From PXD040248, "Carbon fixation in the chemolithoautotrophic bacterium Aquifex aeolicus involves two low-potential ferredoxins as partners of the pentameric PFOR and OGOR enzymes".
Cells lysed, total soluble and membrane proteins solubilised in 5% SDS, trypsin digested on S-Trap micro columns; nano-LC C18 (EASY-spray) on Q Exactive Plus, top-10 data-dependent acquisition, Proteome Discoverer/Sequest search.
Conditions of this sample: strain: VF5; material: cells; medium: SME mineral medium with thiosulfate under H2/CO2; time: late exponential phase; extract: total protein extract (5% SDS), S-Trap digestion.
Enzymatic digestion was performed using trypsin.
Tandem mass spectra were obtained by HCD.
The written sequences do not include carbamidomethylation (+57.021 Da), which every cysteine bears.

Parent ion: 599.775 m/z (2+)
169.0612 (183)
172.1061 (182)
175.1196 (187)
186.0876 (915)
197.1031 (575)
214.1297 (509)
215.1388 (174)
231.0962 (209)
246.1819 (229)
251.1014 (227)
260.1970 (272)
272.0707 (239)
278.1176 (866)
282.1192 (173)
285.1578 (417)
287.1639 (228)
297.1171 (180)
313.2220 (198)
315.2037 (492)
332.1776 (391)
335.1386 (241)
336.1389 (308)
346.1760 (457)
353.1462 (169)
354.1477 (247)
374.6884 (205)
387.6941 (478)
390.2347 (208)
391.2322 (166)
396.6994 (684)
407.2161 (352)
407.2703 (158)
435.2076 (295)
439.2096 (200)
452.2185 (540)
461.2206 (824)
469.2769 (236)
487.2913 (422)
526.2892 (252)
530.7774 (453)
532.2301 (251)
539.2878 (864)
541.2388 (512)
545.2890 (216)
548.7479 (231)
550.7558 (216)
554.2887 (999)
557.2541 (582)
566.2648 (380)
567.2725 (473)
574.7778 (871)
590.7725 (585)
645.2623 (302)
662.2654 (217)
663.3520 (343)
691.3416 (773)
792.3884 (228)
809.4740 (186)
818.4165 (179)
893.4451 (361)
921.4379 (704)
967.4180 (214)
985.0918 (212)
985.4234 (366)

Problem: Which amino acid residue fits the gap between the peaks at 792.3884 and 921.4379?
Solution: Spacing 129.0495 -> glutamate (E), residue mass 129.0426.

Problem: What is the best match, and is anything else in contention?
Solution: GRPGWHTECV (almost certain)

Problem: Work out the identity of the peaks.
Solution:
m/z 278.1176: y2
m/z 645.2623: y5
m/z 985.4234: y8
m/z 214.1297: b2
m/z 554.2887: b5
m/z 691.3416: b6
m/z 346.1760: b6(2+)
m/z 792.3884: b7
m/z 396.6994: b7(2+)
m/z 921.4379: b8
m/z 461.2206: b8(2+)
m/z 541.2388: b9(2+)
m/z 967.4180: y8-H2O
m/z 197.1031: b2-NH3
m/z 387.6941: b7-H2O(2+)
m/z 452.2185: b8-H2O(2+)
m/z 532.2301: b9-H2O(2+)
m/z 526.2892: a5
m/z 663.3520: a6
m/z 893.4451: a8
m/z 590.7725: precursor-H2O(2+)
m/z 231.0962: int TE

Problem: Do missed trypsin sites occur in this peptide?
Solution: It has none.

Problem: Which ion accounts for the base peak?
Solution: The peak at m/z 554.2887 is b5: the first 5 residues (GRPGW), charge 1+.

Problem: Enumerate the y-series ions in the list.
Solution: y2, y5 and y8.